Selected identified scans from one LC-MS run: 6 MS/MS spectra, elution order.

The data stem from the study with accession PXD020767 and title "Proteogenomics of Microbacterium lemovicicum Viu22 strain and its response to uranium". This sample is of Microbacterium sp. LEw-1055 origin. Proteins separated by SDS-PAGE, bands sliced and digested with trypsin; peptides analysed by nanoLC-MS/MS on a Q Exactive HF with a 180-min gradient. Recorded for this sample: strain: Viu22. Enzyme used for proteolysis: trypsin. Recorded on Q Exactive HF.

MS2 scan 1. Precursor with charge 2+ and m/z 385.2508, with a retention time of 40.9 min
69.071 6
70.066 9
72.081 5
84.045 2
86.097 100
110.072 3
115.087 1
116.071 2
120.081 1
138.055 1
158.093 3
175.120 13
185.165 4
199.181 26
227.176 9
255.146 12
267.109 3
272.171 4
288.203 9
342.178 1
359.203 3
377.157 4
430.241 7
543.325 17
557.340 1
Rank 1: ILLASPR
P(correct): 95%
Other candidates: LLLASPR - 5%
Peak identities (first sequence):
mz,ion
70.066,immonium P
86.097,immonium L/I
158.093,y1-NH3
175.120,y1
199.181,a2
227.176,b2
255.146,y2-NH3
272.171,y2
342.178,y3-NH3
359.203,y3
430.241,y4
543.325,y5

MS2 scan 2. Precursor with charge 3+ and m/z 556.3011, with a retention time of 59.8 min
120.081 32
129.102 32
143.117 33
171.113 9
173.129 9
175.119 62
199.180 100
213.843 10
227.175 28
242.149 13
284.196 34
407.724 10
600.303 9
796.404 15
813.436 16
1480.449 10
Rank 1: ILGLAGVDDPEGQARR
P(correct): 90%
Other candidates: none found
Peak identities:
mz,ion
143.117,internal LG-CO
171.113,internal LG
175.119,y1
199.180,a2
227.175,b2
242.149,internal GLA
284.196,b3
796.404,y7-NH3
813.436,y7

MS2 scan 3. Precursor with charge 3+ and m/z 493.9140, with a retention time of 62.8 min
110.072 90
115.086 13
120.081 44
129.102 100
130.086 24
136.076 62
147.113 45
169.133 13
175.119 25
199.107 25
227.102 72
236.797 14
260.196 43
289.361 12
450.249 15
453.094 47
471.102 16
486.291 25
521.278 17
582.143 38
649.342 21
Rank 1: TPETTGMIGAAQFR
P(correct): 90%
Other candidates: none found
Peak identities:
mz,ion
120.081,immonium F
175.119,y1
199.107,b2
450.249,y3
521.278,y4
649.342,y6

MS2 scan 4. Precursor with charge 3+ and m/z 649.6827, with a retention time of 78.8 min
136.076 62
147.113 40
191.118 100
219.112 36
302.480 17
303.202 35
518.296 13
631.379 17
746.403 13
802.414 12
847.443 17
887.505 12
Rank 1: AFGAIRDAINATDLSQGVK
P(correct): 90%
Other candidates: none found
Peak identities:
mz,ion
147.113,y1
191.118,a2
219.112,b2
303.202,y3
518.296,y5
631.379,y6
746.403,y7
802.414,b8
847.443,y8

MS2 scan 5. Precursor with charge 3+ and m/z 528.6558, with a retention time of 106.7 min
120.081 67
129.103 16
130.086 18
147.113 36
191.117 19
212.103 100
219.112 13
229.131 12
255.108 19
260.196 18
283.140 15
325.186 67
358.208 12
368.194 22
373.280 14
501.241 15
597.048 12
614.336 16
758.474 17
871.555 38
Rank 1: FAAPNLVLGNTILLK
P(correct): 99%
Other candidates: none found
Peak identities:
mz,ion
120.081,immonium F
129.103,y1-H2O
130.086,y1-NH3
147.113,y1
191.117,a2
212.103,internal PN
219.112,b2
260.196,y2
283.140,internal APN
325.186,internal PNL
373.280,y3
501.241,b5
758.474,y7
871.555,y8

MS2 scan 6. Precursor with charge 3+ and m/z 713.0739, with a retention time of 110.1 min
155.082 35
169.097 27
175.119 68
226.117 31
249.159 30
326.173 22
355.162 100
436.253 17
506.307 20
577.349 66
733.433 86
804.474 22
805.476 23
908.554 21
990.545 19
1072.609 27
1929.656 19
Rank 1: LKPLDEVLPAADAAGVAIFAR
P(correct): 90%
Other candidates: none found
Peak identities:
mz,ion
169.097,internal PA
175.119,y1
326.173,internal PLD
355.162,internal PAAD
506.307,y4
577.349,y5
733.433,y7
804.474,y8
805.476,y8 isotope
908.554,b8
990.545,y10